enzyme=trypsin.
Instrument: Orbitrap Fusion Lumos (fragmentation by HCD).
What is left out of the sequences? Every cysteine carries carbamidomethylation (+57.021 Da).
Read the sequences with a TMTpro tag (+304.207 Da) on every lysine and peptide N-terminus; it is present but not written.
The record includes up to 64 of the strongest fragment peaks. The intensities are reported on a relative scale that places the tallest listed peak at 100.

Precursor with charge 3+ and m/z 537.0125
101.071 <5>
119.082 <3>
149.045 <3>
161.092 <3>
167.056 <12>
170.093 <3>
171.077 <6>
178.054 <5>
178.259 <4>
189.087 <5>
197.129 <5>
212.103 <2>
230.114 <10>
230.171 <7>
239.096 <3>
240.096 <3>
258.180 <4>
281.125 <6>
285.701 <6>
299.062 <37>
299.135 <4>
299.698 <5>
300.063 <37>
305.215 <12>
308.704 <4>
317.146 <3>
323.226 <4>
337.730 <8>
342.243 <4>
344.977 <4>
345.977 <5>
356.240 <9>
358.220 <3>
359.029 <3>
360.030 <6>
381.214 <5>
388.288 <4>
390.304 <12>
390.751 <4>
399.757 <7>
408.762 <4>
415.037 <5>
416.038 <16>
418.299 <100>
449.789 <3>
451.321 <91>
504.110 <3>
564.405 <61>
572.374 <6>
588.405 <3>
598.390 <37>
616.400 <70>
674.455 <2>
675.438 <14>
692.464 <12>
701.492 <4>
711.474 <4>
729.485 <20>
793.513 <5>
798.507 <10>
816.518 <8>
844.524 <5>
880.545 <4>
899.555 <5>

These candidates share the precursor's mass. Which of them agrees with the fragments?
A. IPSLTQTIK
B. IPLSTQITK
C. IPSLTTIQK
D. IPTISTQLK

Best fit: D
In terms of matched b and y ions, the counts are 5 for A, 4 for B, 5 for C and 9 for D.

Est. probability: 0.99
Peak annotations:
451.321 → y1
564.405 → y2
692.464 → y3
793.513 → y4
880.545 → y5
418.299 → b1
616.400 → b3
729.485 → b4
816.518 → b5
674.455 → y3-H2O
675.438 → y3-NH3
598.390 → b3-H2O
711.474 → b4-H2O
798.507 → b5-H2O
899.555 → b6-H2O
390.304 → a1
588.405 → a3
701.492 → a4
161.092 → ST-CO internal
171.077 → ST-H2O internal
189.087 → ST internal
212.103 → TQ-H2O internal
230.114 → TQ internal
299.135 → STQ-H2O internal
317.146 → STQ internal
101.071 → Q immonium
305.215 → intact tag